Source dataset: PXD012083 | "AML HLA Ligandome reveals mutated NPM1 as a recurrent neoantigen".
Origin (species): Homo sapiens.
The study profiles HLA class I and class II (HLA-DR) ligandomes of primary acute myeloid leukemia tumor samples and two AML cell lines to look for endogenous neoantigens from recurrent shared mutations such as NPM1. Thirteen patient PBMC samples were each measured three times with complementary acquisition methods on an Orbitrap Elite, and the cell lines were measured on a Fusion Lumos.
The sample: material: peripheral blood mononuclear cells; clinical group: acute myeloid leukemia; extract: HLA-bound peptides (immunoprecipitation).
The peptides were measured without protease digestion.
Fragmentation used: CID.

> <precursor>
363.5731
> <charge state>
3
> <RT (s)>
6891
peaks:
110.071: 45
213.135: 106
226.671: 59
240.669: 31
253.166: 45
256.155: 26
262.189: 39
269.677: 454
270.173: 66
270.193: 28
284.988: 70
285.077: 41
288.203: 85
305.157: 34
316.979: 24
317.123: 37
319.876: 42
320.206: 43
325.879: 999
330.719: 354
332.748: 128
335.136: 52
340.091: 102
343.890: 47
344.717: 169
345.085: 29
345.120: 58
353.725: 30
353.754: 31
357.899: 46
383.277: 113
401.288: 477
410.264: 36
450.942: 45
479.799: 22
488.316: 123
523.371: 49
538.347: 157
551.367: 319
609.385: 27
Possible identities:
* IRLPAHLRL | 99%
Mods: none; Chemical formula: C50H89N17O10; Mass error: -0.3 ppm; Source protein: Transcription factor ETV6 (ETV6, P41212); Location: 48-56; Neutral mass: 1087.697 Da
Assigned peaks: y2 288.203; y3 401.288; y4 538.347; y4++ 269.677; y5 609.385; y6++ 353.725; y7++ 410.264; y8++ 488.316; y8+++ 325.879; b2 270.193; b3 383.277; b4++ 240.669; b5 551.367; b6++ 344.717; y8-NH3++ 479.799; b2-NH3 253.166; a5 523.371; precursor-NH3+++ 357.899; Imm-H 110.071